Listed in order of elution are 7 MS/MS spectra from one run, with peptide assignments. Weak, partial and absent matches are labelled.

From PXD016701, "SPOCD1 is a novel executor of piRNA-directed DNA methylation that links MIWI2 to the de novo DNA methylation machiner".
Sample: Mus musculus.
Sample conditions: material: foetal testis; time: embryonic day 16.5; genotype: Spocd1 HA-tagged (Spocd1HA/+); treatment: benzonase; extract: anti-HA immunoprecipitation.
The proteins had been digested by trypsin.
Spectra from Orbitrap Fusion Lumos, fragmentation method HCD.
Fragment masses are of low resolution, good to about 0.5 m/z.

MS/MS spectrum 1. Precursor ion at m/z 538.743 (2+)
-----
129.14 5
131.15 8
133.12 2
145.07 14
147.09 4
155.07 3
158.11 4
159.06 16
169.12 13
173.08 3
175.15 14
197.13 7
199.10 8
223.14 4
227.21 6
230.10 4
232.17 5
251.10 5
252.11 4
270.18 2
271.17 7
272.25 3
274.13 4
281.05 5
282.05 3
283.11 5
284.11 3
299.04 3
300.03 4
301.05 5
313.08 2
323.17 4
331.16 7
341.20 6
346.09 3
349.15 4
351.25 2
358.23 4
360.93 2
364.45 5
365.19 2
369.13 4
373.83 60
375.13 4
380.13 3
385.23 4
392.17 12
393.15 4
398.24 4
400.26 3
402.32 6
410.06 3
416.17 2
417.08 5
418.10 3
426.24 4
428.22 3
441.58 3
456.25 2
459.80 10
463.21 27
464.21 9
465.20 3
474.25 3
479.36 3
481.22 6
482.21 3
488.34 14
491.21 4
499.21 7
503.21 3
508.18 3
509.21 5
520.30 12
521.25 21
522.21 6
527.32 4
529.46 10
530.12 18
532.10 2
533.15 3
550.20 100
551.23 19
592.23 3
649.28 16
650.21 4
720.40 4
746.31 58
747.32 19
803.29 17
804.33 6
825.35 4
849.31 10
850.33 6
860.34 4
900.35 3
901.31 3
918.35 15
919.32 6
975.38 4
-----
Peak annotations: y1 +R = 175.15, y2 +G = 232.17, y3 +C(cam) = 392.17, y4 +A = 463.21, y5 +S = 550.20, y6 +V = 649.28, y7 +P = 746.31, y7^2 = 373.83, y8 +G = 803.29, y9 +N(deam) = 918.35, y9^2 = 459.80, y10 +G = 975.38, y10^2 = 488.34, b2 +TG = 159.06, b3 +N(deam) = 274.13, b4 +G = 331.16, b5 +P = 428.22, b6 +V = 527.32, y1-NH3 = 158.11, y3-NH3 = 375.13, y5-NH3 = 533.15, y9-H2O = 900.35, b4-H2O = 313.08, b6-H2O = 509.21, a2 = 131.15, y3 13C = 393.15, y4 13C = 464.21, y5 13C = 551.23, y6 13C = 650.21, y7 13C = 747.32, y8 13C = 804.33, y9 13C = 919.32
Plausible peptides:
  TGN(deam)GPVSAC(cam)GR: 99%
Neutral mass: 1075.471 Da

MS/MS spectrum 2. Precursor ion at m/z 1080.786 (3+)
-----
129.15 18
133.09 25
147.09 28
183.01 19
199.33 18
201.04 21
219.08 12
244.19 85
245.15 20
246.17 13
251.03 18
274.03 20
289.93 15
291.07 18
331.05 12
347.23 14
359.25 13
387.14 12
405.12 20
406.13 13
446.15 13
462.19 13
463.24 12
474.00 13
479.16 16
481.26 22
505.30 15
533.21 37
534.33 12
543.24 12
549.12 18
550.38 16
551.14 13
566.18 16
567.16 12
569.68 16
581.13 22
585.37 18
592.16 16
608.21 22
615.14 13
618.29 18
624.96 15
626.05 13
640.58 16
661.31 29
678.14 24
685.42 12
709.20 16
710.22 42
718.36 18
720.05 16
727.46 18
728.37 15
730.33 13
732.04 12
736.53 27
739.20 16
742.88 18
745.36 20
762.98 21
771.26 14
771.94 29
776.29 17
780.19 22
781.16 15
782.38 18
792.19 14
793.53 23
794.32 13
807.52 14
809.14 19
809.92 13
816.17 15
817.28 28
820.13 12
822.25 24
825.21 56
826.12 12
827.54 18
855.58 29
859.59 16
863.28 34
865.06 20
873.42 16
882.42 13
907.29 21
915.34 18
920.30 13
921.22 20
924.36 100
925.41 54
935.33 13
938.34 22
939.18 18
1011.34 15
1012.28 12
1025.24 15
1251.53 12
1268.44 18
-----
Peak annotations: y1 +K = 147.09, y2 +P = 244.19, y3 +D = 359.25, y4 +S = 446.15, y5 +S = 533.21, y6 +Q = 661.31, y7 +D = 776.29, y8 +S = 863.28, y12 = 1268.44, b2 +HL = 251.03, b5 +SNE = 581.13, b5^2 = 291.07, b6 +E = 710.22, b7 +D = 825.21, b8 +V = 924.36, b9 +S = 1011.34, b15^2 = 873.42, b8-NH3 = 907.29, y5 13C = 534.33, b7 13C = 826.12, b8 13C = 925.41, b9 13C = 1012.28
Plausible peptides:
  HLSNEEDVSGC(cam)EDC(cam)IIISGTC(cam)SDQSSDPK at M+1: 99%
Neutral mass: 3239.336 Da (M+1 peak)

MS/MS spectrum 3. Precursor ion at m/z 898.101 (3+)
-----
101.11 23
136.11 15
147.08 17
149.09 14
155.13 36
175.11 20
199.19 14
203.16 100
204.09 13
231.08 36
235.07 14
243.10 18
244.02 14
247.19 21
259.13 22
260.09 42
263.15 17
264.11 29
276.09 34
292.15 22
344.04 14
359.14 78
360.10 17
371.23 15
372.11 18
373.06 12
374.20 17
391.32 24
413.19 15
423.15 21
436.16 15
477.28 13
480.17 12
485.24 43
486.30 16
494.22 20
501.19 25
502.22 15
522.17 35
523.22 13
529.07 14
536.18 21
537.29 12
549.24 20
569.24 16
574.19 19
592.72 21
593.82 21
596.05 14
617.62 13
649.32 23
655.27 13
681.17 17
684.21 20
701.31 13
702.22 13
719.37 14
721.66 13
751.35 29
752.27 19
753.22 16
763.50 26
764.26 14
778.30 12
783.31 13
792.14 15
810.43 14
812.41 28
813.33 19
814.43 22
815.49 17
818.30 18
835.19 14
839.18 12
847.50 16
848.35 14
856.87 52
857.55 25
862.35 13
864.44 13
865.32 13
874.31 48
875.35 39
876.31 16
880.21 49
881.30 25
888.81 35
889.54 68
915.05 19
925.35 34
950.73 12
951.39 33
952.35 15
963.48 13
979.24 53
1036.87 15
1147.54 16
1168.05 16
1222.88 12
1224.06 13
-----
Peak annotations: y1 +R = 175.11, y3 +TC(cam) = 436.16, y4 +L = 549.24, y6 +AM = 751.35, y7 +E = 880.21, y8 +A = 951.39, y10 +PV = 1147.54, y13^2 +HQL = 763.50, y16^2 +TTT = 915.05, y17^2 +A = 950.73, y18^2 +G = 979.24, y21^2 +YVN(deam) = 1168.05, b2 +VM = 231.08, b3 +Q = 359.14, b4 +Y = 522.17, a2 = 203.16, a4 = 494.22, y7-H2O or b16-H2O^2 = 862.35, b8 or y15^2 = 864.44, imm. Y = 136.11, b3 13C = 360.10, b4 13C = 523.22, y7 13C = 881.30, y8 13C = 952.35
Plausible peptides:
  VMQYVN(deam)GATTTHQLPVAEAMLTC(cam)R: 95%
Neutral mass: 2691.281 Da

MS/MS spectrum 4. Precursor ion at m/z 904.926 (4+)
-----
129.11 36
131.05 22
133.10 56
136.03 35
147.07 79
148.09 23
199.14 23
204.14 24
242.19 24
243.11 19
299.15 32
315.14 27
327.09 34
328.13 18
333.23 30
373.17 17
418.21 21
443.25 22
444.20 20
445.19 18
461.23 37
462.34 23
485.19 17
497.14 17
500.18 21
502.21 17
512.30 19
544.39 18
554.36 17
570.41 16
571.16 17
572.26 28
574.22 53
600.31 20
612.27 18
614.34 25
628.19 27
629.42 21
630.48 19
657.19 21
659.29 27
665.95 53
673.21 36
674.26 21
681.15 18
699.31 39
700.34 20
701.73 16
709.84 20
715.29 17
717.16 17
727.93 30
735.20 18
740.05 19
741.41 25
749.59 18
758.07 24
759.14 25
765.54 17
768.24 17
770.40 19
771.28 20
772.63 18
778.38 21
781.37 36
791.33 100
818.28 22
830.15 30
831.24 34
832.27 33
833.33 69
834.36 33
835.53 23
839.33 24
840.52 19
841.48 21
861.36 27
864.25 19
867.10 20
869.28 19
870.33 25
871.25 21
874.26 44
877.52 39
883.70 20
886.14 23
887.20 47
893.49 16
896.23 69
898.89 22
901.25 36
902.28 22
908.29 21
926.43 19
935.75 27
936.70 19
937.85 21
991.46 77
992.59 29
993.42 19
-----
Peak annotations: y1 +K = 147.07, y2 +G = 204.14, y3 +E = 333.23, y4 +Q = 461.23, y5 +L = 574.22, y6 +V = 673.21, y7 +C(cam) = 833.33, y9 +SA = 991.46, y16^2 = 874.26, b2 +YY = 327.09, b4 +ED = 571.16, b5 +K = 699.31, y1-H2O = 129.11, y3-H2O = 315.14, b7-NH3 = 908.29, a2 = 299.15, imm. Y = 136.03, b5 13C = 700.34, y7 13C = 834.36, y9 13C = 992.59
Plausible peptides:
  YYEDKPEGGAC(cam)AGVKEDLGAC(cam)LLQSAC(cam)VLQEGK at M+1: 98%
Neutral mass: 3615.675 Da (M+1 peak)

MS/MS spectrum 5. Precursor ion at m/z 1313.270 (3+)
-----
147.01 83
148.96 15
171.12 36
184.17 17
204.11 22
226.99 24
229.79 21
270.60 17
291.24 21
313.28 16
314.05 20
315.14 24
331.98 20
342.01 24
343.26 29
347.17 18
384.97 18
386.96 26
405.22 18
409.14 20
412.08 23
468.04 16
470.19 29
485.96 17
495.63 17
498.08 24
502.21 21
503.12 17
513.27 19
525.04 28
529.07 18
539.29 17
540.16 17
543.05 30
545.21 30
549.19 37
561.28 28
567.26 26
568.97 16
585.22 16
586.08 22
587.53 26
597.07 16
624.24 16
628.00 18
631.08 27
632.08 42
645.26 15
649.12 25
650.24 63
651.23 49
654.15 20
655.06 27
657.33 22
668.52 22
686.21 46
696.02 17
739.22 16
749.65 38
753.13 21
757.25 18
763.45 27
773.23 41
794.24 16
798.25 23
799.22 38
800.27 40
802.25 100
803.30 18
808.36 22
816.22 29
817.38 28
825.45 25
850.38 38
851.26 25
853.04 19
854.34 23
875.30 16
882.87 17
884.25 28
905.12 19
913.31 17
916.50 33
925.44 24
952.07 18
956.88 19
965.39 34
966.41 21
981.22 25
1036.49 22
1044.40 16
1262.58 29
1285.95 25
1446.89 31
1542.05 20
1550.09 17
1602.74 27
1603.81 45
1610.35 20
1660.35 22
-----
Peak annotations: y1 +K = 147.01, y3 +TV = 347.17, y5 +SD = 549.19, y6 +T = 650.24, y8 +TV = 850.38, y9 +D = 965.39, y10 +A = 1036.49, y12 +PQ(deam) = 1262.58, y12^2 = 632.08, y15 +PED = 1603.81, y15^2 = 802.25, b6 = 585.22, b7 +T = 686.21, b9 +MV = 916.50, b10 +Q = 1044.40, b8-H2O = 799.22, a5 = 470.19, y8 13C = 851.26, y9 13C = 966.41
Plausible peptides:
  ASLPESTMVQPSTQELC(cam)TTLC(cam)PEDPQ(deam)ADTVTSDTVK: 85%
Neutral mass: 3936.788 Da

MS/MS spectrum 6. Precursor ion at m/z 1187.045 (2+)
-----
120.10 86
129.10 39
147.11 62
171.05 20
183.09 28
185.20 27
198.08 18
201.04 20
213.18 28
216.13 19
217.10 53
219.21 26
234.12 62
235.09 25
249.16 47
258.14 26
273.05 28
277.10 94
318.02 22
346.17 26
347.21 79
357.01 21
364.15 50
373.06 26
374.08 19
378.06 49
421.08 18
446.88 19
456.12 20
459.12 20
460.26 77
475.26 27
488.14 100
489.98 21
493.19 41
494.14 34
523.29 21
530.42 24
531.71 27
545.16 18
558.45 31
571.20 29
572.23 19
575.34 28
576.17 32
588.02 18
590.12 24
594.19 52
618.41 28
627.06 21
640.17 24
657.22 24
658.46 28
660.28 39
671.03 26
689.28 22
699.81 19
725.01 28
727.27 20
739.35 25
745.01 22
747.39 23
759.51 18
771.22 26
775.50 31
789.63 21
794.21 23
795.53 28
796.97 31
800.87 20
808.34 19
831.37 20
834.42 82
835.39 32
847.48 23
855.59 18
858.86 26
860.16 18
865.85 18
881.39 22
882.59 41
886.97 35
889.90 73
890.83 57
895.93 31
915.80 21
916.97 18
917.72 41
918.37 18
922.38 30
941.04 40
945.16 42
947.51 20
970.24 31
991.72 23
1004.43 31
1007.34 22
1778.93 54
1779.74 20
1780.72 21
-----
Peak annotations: y1 +K = 147.11, y2 +S = 234.12, y3 +I = 347.21, y4 +L = 460.26, y6 +SA = 618.41, y7 +E = 747.39, y8 +S = 834.42, y9 +L = 947.51, y10 +G = 1004.43, y17 = 1778.93, y17^2 = 889.90, b2 +TD = 217.10, b3 +F = 364.15, b4 +E = 493.19, b5 +T = 594.19, y1-H2O = 129.10, y2-H2O = 216.13, b3-H2O = 346.17, b4-H2O = 475.26, b5-H2O = 576.17, imm. F = 120.10, y8 13C = 835.39, y17 13C = 1779.74
Plausible peptides:
  TDFETPDC(cam)DSLSGLSESALISK at M+1: 99%
Neutral mass: 2372.075 Da (M+1 peak)

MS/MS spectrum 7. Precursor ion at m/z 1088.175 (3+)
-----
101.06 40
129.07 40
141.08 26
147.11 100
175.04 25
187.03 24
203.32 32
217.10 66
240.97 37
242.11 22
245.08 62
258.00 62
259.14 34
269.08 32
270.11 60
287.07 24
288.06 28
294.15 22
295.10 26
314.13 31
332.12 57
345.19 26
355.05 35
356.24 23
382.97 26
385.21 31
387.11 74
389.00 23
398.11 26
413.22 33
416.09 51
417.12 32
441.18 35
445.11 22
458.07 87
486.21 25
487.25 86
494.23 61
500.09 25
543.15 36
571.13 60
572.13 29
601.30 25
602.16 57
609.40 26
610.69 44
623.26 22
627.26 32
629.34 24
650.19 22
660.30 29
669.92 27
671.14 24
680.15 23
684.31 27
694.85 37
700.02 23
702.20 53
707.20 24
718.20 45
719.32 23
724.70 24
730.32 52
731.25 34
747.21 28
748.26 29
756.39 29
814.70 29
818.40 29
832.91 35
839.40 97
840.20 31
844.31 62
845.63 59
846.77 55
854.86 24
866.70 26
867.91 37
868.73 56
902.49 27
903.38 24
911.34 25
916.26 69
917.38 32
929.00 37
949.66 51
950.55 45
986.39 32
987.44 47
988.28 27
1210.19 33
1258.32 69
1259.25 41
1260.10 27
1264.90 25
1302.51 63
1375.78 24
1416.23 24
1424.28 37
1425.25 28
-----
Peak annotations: y1 +K = 147.11, y4 +RPS = 487.25, y5 +D = 602.16, y6 +Q = 730.32, y8 +AN(deam) = 916.26, y9 +A = 987.44, y9^2 = 494.23, y15^2 = 814.70, y19^3 = 702.20, y22^2 +AED = 1210.19, y23^3 +P = 839.40, y24^2 +S = 1302.51, y25^2 +F = 1375.78, y26^2 +P = 1424.28, b3 +ASQ = 287.07, b4 +E = 416.09, b6 +PF = 660.30, b7 +S = 747.21, b8 +P = 844.31, b15^2 = 818.40, y1-H2O = 129.07, b2-H2O = 141.08, b3-H2O = 269.08, b4-H2O = 398.11, y8 13C = 917.38, y9 13C = 988.28
Plausible peptides:
  ASQEPFSPAEDVM(ox)ETDLLEGLAAN(deam)QDRPSK: 50%
  ASQEPFSPAEDVM(ox)ETDLLEGLAANQ(deam)DRPSK: 35%
Same sequence; the site is what is uncertain.
Neutral mass: 3261.503 Da